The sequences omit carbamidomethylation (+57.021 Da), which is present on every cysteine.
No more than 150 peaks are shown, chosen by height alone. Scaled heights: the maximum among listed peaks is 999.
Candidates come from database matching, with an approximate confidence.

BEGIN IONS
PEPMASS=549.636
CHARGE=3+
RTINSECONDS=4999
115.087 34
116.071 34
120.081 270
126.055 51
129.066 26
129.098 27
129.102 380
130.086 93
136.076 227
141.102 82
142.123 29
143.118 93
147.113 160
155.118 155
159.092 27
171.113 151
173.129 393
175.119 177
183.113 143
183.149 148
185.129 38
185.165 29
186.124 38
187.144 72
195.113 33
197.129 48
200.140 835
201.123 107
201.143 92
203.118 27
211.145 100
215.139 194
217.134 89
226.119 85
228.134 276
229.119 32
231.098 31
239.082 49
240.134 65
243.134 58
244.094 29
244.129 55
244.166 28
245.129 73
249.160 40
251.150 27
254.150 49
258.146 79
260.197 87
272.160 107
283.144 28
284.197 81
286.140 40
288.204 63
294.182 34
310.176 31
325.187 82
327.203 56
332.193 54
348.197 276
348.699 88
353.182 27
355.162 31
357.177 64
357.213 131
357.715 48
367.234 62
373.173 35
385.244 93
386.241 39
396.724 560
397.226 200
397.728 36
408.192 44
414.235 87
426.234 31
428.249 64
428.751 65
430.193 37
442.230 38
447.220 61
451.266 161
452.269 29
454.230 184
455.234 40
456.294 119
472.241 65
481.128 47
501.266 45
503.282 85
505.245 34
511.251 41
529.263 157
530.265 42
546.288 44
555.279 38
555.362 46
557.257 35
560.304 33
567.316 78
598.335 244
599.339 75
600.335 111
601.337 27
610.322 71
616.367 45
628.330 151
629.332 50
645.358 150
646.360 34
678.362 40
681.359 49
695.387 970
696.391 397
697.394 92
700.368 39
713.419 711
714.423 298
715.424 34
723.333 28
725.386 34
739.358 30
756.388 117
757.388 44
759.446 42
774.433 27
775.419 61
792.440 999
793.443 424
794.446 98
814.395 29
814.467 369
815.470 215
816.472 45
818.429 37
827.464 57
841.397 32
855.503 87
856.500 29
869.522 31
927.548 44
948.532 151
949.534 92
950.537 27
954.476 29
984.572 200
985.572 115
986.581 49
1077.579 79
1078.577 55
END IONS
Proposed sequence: NIVDKEGVPPFYIR (0.99)
Elemental formula: C77H119N19O21; Explained intensity: 50%; Cleavages seen: 12 of 13; Protein match: Eukaryotic translation initiation factor 3 subunit C (EIF3C, E6ZH39); Residues whose order the peaks leave open: N1-I2
Fragment assignments: 120.081 imm. F, 136.076 imm. Y, 175.119 y1, 195.113 internal-PP, 197.129 internal-VP, 200.140 a2, 201.143 a2 13C, 217.134 internal-PF-CO, 228.134 b2, 240.134 internal-KE-H2O, 244.129 internal-DK, 245.129 internal-PF, 254.150 internal-GVP, 258.146 internal-KE, 286.140 internal-EGV, 288.204 y2, 294.182 internal-VPP, 310.176 b3-NH3, 327.203 b3, 348.197 y5++, 348.699 y5++ 13C, 355.162 internal-DKE-H2O, 373.173 internal-DKE, 396.724 y6++, 397.226 y6++ 13C, 397.728 y6++ 13C2, 408.192 internal-PFY, 414.235 a4, 430.193 internal-DKEG, 442.230 b4, 451.266 y3, 452.269 y3 13C, 472.241 internal-VDKE, 505.245 internal-PPFY, 598.335 y4, 599.339 y4 13C, 678.362 y5-NH3, 681.359 b6-H2O, 695.387 y5, 696.391 y5 13C, 697.394 y5 13C2, 739.358 b7-NH3, 756.388 b7, 757.388 b7 13C, 775.419 y6-NH3, 792.440 y6, 793.443 y6 13C, 794.446 y6 13C2, 948.532 y8, 949.534 y8 13C, 950.537 y8 13C2, 1077.579 y9, 1078.577 y9 13C

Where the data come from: The origin of the sample is Dicentrarchus labrax. Conditions of this sample: material: liver; time: 85 days of feeding. Proteins were digested with trypsin. Instrument | Q Exactive.